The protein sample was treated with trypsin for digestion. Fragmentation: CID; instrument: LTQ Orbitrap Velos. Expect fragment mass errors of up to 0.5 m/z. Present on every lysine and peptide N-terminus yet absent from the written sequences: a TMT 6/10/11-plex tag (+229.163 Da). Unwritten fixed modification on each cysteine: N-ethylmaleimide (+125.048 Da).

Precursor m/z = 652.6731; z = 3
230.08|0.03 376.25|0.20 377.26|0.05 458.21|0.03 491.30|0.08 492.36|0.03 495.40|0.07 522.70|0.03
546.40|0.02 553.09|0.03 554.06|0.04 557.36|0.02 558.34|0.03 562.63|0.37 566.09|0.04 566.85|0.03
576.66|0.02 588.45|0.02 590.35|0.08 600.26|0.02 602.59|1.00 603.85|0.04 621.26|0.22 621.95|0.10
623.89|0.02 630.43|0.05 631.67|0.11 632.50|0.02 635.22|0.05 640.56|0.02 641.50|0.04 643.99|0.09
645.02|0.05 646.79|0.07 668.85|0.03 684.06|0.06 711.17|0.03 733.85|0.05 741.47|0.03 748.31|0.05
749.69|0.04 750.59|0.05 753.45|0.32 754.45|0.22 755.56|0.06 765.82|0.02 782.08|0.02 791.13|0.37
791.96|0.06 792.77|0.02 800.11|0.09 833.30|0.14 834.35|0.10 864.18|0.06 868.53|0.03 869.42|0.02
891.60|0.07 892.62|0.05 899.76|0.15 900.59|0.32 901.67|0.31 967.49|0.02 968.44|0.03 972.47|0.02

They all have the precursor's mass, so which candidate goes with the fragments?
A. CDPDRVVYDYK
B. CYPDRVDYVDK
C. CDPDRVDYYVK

CYPDRVDYVDK, listed as B. The matched b and y ions number 5 for A, 17 for B and 6 for C.

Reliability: firm
Fragment assignments: 376.25 = y1; 491.30 = y2; 590.35 = y3; 753.45 = y4; 868.53 = y5; 967.49 = y6; 562.63 = y7++; 458.21 = b1; 621.26 = b2; 833.30 = b4; 602.59 = b7++; 791.13 = b10++; 492.36 = y2 M+1; 834.35 = b4 M+1